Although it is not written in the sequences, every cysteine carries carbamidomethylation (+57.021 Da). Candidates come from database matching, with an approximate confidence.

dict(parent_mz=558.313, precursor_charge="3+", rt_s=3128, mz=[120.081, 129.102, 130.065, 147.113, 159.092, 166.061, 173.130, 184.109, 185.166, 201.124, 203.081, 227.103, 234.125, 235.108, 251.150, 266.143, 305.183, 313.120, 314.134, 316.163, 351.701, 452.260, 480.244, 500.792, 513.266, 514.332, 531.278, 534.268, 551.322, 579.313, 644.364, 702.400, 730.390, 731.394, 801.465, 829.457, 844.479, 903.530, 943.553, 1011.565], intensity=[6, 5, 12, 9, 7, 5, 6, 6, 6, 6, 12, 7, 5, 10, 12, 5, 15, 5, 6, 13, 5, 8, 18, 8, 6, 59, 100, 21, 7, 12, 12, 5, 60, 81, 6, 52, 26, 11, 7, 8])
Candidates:
* IHPEGPVVISIPESAK: confident
Calculated monoisotopic mass: 1671.9196 Da
Intensity explained: 73%
Bonds covered: 10 of 15
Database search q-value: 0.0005
Termini: one end was not made by the enzyme
Stretches of unproven order: I1-H2, P3-G5, P12-E13, S14-A15
Fragment matches: 129.102 is y1-H2O, 147.113 is y1, 201.124 is y2-NH3, 227.103 is internal-PE, 251.150 is b2, 266.143 is y5++, 305.183 is y3, 314.134 is internal-PES, 316.163 is b6++, 480.244 is internal-PEGPV, 513.266 is y5-H2O, 531.278 is y5, 534.268 is b5, 579.313 is internal-PEGPVV, 644.364 is y6, 730.390 is b7, 731.394 is y7, 801.465 is a8, 829.457 is b8, 844.479 is y8, 943.553 is y9, 1011.565 is b10-H2O

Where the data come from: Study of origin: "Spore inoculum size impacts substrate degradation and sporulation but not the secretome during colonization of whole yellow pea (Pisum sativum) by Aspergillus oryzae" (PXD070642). The study covers Lathyrus oleraceus and Aspergillus oryzae RIB40. The study asks how spore inoculum size affects solid-state fermentation of whole yellow pea by Aspergillus oryzae, grown for 7 days. Aqueous extracts of colonized peas from different inoculum sizes were compared by secretome proteomics, alongside enzyme assays, colonization, biomass loss and sporulation. Enzyme used for proteolysis: trypsin. The mass spectrometer was Orbitrap Exploris 480.